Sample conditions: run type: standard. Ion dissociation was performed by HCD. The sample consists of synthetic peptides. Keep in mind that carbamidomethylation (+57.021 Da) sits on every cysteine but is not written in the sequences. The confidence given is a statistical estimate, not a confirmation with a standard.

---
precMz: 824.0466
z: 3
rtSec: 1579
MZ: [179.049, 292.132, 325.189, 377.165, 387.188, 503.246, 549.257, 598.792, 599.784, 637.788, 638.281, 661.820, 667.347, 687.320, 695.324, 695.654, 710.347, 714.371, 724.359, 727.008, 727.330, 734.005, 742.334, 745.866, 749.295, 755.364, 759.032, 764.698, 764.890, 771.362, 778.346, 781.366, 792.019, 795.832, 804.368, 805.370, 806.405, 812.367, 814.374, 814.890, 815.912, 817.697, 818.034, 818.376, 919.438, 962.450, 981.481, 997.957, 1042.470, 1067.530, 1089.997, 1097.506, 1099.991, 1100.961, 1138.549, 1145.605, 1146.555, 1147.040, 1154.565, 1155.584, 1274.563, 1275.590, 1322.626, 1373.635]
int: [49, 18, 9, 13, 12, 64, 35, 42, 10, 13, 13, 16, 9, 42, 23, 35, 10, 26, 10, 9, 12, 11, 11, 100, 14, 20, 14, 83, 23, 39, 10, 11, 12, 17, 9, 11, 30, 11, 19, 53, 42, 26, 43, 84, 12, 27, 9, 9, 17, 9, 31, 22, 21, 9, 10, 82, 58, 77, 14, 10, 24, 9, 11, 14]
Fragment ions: 818.376: prec-NH3³⁺, 1146.555: b20²⁺, 179.049: y1, 818.034: prec-H2O³⁺, 687.320: b12²⁺, 598.792: y10²⁺, 771.362: y19³⁺, 549.257: y9²⁺, 1089.997: b19²⁺, 962.450: y16²⁺, 1274.563: b11, 1097.506: y9, 1099.991: y18²⁺, 292.132: y2, 1042.470: y17²⁺, 1373.635: b12, 637.788: b11²⁺, 387.188: b4, 727.330: b13-NH3²⁺, 781.366: y13²⁺, 804.368: b14²⁺
Peptide call: SALDCPHQHLDVPHGKEEQIC
Confidence in the match: highly likely
Mods: only the fixed ones
Formula: C103H160N32O35S2
Precursor error: +0.6 ppm
Matched intensity: 38%
Measured neutral mass: 2469.118 Da